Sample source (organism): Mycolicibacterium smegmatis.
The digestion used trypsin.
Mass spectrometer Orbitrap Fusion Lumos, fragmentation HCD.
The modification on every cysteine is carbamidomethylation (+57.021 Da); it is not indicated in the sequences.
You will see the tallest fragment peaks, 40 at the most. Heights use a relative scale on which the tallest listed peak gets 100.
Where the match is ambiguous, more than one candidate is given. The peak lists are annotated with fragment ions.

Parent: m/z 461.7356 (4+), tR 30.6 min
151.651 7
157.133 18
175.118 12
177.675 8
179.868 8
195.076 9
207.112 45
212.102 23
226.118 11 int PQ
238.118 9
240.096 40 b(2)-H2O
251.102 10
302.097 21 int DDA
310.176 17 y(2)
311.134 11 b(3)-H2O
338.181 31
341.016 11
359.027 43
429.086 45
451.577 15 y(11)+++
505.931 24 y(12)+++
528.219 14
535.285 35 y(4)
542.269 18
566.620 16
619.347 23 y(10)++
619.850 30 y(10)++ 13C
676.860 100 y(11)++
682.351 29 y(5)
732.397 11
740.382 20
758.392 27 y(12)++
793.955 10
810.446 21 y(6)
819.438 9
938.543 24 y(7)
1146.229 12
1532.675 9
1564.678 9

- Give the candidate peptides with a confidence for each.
  EQAYDDAIKKFPQYK (0.99)